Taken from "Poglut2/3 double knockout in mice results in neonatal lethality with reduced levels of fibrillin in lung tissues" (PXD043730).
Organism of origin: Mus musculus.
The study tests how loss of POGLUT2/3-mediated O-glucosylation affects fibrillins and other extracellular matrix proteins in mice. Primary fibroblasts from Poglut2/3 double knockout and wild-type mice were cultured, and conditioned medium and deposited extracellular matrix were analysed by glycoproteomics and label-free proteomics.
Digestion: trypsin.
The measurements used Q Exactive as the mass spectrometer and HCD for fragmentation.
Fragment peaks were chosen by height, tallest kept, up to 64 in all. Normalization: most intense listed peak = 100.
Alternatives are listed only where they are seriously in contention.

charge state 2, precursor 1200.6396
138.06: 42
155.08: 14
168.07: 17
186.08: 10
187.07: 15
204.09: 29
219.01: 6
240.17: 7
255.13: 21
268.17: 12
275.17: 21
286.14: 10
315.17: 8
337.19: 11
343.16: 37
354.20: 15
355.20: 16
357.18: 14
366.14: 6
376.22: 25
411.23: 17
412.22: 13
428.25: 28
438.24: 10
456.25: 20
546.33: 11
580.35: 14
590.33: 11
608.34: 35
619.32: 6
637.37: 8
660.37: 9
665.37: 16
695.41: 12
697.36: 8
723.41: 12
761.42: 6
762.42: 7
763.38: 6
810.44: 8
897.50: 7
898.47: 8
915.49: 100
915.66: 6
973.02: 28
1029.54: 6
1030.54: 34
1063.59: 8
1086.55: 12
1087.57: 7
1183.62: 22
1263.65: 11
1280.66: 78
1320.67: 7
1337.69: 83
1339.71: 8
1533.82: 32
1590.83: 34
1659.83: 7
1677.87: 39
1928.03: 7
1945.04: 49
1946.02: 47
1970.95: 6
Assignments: 155.08: PG internal | 187.07: b(2) | 268.17: GLP internal | 275.17: y(3) | 286.14: b(3) | 315.17: a(4) | 343.16: b(4) | 355.20: PGLS internal | 376.22: y(4) | 412.22: PGLSG internal | 428.25: a(5) | 438.24: b(5)-18 | 456.25: b(5) | 546.33: y(6) | 660.37: y(7) | 695.41: a(8) | 723.41: b(8) | 761.42: y(8) | 810.44: b(9) | 897.50: y(10)-18 | 898.47: y(10)-17 | 915.49: y(10) | 973.02: y(22)^2 | 1029.54: y(11) | 1063.59: b(12) | 1086.55: y(12) | 1183.62: y(13) | 1263.65: y(14)-17 | 1280.66: y(14) | 1320.67: y(15)-17 | 1337.69: y(15) | 1533.82: y(17) | 1590.83: y(18) | 1659.83: y(19)-18 | 1677.87: y(19) | 1928.03: y(22)-17 | 1945.04: y(22)
Putative peptide: GEVGLPGLSGPVGPPGNPGTNGLTGAK
Confidence: confident, 99%
Modified residues: none | Theoretical neutral mass: 2399.2445 Da | Backbone bonds with an ion: 18 of 26 | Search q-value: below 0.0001 | Protein match: Collagen alpha-2(I) chain (Col1a2, Q01149) | Position in protein: 289-315 | Species: Mus musculus | Neutral mass: 2399.265 Da